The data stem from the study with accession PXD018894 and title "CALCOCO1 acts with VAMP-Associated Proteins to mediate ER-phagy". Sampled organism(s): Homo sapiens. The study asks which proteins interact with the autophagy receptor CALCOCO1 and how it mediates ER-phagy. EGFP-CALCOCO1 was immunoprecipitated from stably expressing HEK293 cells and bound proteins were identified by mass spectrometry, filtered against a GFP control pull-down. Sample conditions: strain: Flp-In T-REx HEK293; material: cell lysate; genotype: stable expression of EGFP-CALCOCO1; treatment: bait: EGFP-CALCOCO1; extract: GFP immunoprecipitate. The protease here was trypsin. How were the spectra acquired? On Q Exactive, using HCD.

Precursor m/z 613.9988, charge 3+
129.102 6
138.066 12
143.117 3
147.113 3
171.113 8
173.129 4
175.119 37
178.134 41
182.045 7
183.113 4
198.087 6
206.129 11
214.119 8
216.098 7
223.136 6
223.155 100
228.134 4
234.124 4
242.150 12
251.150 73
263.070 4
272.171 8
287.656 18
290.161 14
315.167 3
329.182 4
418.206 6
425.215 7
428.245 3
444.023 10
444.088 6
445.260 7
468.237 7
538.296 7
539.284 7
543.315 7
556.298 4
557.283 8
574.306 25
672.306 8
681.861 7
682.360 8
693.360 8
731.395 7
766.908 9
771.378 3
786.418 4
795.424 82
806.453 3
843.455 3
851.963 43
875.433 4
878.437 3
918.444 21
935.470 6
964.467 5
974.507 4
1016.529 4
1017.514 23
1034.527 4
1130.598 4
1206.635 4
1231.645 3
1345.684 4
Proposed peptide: HLGAVNTIVFVDENRR
Certainty: very strong, 99%
PTMs: none | Elemental formula: C80H130N26O24 | Precursor error: -0.3 ppm | Share of listed intensity explained: 78% | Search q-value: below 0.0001 | Organism: Homo sapiens | Residues whose order the peaks leave open: N6-T7, F10-D12, N14-R15
Peak labels:
* 223.155 = a2
* 795.424 = y14(2+)
* 251.150 = b2
* 851.963 = y15(2+)
* 175.119 = y1
* 574.306 = y4
* 1017.514 = y8-NH3
* 918.444 = y7-NH3
* 287.656 = y4(2+)
* 290.161 = b3-H2O
* 242.150 = LGA internal
* 766.908 = y13(2+)
* 672.306 = y5-NH3
* 214.119 = VN internal
* 171.113 = LG internal
* 693.360 = b7
* 682.360 = y11(2+) isotope
* 557.283 = y4-NH3
* 731.395 = y12(2+)
* 468.237 = y7(2+)
* 445.260 = y3
* 681.861 = y11(2+)
* 216.098 = NT internal
* 223.136 = y3(2+)
* 935.470 = y7
* 198.087 = NT-H2O internal
* 228.134 = GAV internal
* 786.418 = y14-H2O(2+)
* 1130.598 = y9-NH3
* 1345.684 = y11-NH3
* 1016.529 = y8-H2O
* 556.298 = y4-H2O
* 1034.527 = y8
* 329.182 = NTI internal
* 843.455 = y15-NH3(2+)
* 806.453 = b8
* 315.167 = VNT internal
* 771.378 = y6-NH3
* 1231.645 = y10-NH3
* 143.117 = LG-CO internal